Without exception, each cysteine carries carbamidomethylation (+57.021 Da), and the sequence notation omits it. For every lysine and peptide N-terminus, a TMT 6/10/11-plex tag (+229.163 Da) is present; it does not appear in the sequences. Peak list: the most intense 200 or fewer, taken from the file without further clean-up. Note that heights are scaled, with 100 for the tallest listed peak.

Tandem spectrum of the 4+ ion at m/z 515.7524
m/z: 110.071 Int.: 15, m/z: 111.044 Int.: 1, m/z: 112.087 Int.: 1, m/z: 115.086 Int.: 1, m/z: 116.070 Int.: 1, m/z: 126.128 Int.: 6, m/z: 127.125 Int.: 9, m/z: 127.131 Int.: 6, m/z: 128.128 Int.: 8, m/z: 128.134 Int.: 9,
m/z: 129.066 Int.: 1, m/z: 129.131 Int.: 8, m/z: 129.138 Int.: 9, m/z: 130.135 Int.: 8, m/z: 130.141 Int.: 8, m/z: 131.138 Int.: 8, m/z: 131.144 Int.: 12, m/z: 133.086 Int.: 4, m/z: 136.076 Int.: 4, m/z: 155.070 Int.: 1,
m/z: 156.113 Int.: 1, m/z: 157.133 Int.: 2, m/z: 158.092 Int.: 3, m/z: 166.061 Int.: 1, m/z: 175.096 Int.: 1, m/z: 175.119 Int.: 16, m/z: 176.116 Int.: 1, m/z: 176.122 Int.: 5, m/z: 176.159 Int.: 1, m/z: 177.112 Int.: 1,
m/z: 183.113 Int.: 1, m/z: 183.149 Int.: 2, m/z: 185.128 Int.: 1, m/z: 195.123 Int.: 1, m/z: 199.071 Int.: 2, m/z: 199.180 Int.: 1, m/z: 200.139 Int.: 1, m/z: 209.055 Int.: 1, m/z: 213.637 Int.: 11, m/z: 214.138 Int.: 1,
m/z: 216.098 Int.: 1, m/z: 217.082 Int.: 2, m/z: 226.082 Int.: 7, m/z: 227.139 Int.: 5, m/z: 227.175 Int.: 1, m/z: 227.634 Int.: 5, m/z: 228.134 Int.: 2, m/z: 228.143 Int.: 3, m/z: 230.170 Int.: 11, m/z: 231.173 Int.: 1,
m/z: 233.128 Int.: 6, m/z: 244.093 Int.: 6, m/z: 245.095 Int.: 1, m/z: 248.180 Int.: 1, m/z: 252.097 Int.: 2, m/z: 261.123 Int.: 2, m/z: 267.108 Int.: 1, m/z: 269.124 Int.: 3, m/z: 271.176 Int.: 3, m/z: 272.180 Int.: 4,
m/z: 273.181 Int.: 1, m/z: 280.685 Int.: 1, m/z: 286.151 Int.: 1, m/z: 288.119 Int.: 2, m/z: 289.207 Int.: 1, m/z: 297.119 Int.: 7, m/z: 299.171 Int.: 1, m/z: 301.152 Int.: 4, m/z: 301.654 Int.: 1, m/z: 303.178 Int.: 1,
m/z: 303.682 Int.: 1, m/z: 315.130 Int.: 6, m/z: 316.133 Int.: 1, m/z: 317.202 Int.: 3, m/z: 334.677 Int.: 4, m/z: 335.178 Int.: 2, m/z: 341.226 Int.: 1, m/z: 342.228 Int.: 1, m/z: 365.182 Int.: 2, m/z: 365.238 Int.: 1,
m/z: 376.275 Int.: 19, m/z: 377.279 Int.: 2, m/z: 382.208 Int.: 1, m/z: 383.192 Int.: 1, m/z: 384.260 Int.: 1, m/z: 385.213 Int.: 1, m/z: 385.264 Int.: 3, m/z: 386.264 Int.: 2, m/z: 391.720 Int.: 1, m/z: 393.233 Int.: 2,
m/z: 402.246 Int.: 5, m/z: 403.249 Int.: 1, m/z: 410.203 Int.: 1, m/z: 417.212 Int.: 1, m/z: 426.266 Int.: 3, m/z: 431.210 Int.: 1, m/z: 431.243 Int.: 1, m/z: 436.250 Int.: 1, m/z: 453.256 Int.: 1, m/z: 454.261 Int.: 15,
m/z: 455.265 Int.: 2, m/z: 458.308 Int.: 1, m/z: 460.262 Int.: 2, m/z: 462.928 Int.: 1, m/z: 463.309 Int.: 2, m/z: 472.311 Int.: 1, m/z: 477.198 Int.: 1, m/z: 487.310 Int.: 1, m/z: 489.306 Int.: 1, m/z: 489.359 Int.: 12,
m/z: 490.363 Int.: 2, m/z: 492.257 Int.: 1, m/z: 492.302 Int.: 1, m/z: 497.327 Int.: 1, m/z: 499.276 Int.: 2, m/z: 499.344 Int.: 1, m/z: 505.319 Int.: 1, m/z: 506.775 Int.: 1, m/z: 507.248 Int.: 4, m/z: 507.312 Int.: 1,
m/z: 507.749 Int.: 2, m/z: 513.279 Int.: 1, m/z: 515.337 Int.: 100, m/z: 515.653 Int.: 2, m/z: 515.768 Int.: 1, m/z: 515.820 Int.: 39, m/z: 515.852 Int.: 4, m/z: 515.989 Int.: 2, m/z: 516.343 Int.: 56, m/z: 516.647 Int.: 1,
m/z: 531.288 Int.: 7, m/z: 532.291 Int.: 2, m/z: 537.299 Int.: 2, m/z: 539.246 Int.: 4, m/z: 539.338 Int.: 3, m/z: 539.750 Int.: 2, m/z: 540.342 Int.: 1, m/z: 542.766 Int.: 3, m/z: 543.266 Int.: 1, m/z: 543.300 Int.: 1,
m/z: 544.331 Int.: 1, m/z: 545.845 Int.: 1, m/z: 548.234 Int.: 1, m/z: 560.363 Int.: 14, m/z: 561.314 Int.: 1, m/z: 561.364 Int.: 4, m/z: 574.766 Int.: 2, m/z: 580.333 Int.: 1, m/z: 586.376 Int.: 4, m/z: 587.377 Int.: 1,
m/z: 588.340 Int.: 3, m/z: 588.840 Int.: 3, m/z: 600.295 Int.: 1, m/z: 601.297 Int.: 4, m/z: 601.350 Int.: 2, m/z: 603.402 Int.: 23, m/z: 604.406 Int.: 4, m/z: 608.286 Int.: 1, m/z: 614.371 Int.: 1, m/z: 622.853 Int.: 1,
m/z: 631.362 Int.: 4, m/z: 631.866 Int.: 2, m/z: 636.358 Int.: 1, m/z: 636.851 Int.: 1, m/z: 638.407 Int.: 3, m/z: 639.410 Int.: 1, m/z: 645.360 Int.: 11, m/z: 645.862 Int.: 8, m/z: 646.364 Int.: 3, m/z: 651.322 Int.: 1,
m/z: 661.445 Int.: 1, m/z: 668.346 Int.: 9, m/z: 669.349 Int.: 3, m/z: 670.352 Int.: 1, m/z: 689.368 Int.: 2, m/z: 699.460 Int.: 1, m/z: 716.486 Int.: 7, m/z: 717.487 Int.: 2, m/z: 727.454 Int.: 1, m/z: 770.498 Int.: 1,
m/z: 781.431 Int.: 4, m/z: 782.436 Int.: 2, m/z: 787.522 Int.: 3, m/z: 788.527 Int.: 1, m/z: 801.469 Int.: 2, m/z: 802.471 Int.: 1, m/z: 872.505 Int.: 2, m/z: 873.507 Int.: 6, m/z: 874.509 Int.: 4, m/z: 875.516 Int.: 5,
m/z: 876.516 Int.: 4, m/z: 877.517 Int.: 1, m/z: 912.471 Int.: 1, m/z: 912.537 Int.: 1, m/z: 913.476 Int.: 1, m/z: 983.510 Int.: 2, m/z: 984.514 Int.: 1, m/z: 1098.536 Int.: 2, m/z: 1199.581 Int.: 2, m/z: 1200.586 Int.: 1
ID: SHM[Oxidation]PYTDAMIHEVQR
Confidence in the match: 0.99
Molecular formula: C85[13C]4H139N24[15N]O27S2
Calculated mass: 2058.9818 Da
Intensity explained: 32%
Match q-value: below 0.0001
Interpreted peaks:
110.071  H immonium
112.087  R-NH3 immonium
126.128  reporter ion
127.125  reporter ion
127.131  reporter ion
128.128  reporter ion
128.134  reporter ion
129.131  reporter ion
129.138  reporter ion
130.135  reporter ion
130.141  reporter ion
131.138  reporter ion
131.144  reporter ion
136.076  Y immonium
158.092  y1-NH3
175.119  y1
176.122  y1 iso1
227.634  b2++
228.134  b2++ iso1
230.170  intact tag
231.173  intact tag iso1
286.151  y2-NH3
288.119  internal TDA
289.207  a1
301.152  b3++
301.654  b3++ iso1
303.178  y2
317.202  b1
334.677  y5++
335.178  y5++ iso1
402.246  y3
403.249  y3 iso1
426.266  a2
431.210  b5++
436.250  b2-H2O
454.261  b2
455.265  b2 iso1
477.198  internal PYTD
492.257  y8++
513.279  y4-H2O
531.288  y4
532.291  y4 iso1
537.299  b3-CH4SO
539.246  b7++
539.750  b7++ iso1
548.234  internal PYTDA
574.766  b8++
600.295  y10++
601.297  b3
651.322  y5-NH3
668.346  y5
669.349  y5 iso1
670.352  y5 iso2
781.431  y6
782.436  y6 iso1
912.471  y7
913.476  y7 iso1
983.510  y8
984.514  y8 iso1
1098.536  y9
1199.581  y10
1200.586  y10 iso1

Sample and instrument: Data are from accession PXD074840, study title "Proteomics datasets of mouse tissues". The biological material was derived from Mus musculus. Conditions of this sample: strain: C57BL/6N; sex: male and female mixed in TMT set. Digestion protease: trypsin. Run on Orbitrap Exploris 240, fragmented with HCD.